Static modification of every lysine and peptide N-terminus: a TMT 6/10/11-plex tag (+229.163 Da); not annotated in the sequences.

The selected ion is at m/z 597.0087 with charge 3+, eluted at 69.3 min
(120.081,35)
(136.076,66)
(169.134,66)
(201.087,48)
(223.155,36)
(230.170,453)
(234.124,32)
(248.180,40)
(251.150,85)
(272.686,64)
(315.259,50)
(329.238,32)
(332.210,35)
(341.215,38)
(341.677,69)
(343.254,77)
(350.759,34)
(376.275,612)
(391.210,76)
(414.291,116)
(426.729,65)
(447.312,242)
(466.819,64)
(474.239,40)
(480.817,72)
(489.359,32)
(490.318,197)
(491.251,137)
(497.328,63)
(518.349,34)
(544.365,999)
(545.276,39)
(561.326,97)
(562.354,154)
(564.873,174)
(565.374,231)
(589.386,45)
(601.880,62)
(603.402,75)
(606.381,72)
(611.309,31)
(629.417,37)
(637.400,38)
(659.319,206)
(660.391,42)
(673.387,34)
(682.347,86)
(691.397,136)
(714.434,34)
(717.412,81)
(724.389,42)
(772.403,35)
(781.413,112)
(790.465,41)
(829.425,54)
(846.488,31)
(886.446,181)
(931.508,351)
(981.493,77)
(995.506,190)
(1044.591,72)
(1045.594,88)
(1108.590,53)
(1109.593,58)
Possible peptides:
#1 LAM[+15.9949]YGVDLHPAK (0.99)
Modifications: oxidation on M3
Mass error: +1.8 ppm
Bonds covered: 10 of 11
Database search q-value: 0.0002
Observed mass: 1788.004 Da
Residues the ladder does not order: V6-D7
Matched peaks: 136.076 -> Y immonium, 230.170 -> cleaved tag, 272.686 -> y3(2+), 315.259 -> a1, 341.215 -> y4(2+), 343.254 -> b1, 376.275 -> y1, 414.291 -> b2, 447.312 -> y2, 497.328 -> b3-64, 544.365 -> y3, 561.326 -> b3, 660.391 -> b4-64, 717.412 -> b5-64, 724.389 -> b4, 781.413 -> b5, 931.508 -> b7-64, 995.506 -> b7, 1044.591 -> b8-64, 1045.594 -> b8-64 isotope, 1108.590 -> b8, 1109.593 -> b8 isotope

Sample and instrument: Organism of origin: Drosophila melanogaster. Sample details: run type: fraction series; strain: w1118; material: thorax (skeletal muscle), male; mixed conditions: age 1 week and 8 weeks; fraction: 9. Proteins were cut into peptides with trypsin. The peptide ions were fragmented by HCD; the mass spectrometer was Orbitrap Fusion.